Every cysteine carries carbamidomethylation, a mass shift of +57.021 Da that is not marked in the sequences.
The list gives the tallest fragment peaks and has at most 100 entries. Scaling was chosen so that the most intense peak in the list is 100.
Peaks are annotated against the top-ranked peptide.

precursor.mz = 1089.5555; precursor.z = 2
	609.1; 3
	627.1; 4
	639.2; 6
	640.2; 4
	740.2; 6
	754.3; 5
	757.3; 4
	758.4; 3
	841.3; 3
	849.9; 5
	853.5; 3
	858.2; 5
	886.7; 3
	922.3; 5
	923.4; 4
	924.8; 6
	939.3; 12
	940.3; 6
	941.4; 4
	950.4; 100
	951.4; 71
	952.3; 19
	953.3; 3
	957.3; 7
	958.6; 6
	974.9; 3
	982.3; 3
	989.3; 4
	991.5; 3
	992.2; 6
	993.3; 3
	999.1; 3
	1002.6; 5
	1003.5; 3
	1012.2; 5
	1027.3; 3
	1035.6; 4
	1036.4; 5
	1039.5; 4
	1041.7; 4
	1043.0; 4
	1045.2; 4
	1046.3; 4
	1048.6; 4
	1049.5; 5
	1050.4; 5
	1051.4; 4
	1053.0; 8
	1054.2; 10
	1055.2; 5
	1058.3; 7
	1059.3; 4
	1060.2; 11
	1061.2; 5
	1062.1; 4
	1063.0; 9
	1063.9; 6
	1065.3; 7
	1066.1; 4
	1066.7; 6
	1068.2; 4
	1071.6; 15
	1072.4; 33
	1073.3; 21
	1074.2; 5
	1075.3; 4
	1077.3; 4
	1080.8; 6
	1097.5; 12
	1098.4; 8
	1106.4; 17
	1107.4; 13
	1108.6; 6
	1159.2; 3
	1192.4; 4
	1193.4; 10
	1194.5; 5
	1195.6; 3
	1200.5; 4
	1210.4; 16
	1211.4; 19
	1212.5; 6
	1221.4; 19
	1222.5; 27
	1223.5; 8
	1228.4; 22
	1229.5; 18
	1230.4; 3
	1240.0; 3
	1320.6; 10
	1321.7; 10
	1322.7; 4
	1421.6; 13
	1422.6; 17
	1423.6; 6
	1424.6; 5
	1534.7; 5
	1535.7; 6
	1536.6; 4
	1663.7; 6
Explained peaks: y5 = 639.2, y6 +D = 754.3, y7 +V = 853.5, y8 +P = 950.4, y9 +V = 1049.5, y10 +G = 1106.4, y11 +D = 1221.4, y12 +V = 1320.6, y13 +T = 1421.6, y14 +L = 1534.7, b9 = 757.3, b11 +TV = 957.3, b12 +D = 1072.4, b14 +GV = 1228.4, b8-17 = 627.1, b9-17 = 740.2, b10-17 = 841.3, b11-18 = 939.3, b14-18 = 1210.4, b14-17 = 1211.4, a14 = 1200.5, y8 iso1 = 951.4, b12 iso1 = 1073.3, y10 iso1 = 1107.4, b14-17 iso1 = 1212.5, b14 iso1 = 1229.5, y14 iso1 = 1535.7
Candidates, best first:
- SSGVNAGALTVDGVPVDSYLTR (99%)
PTMs: none
Theoretical neutral mass: 2177.0964 Da
Precursor error: +0.0 ppm
Backbone bonds with an ion: 10 of 21
Precursor neutral mass: 2177.096 Da
Order taken from the database: S1-A8, S18-R22

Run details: Enzyme: trypsin. Fragmentation type: CID. MS2 resolution: low (0.5 m/z tolerance).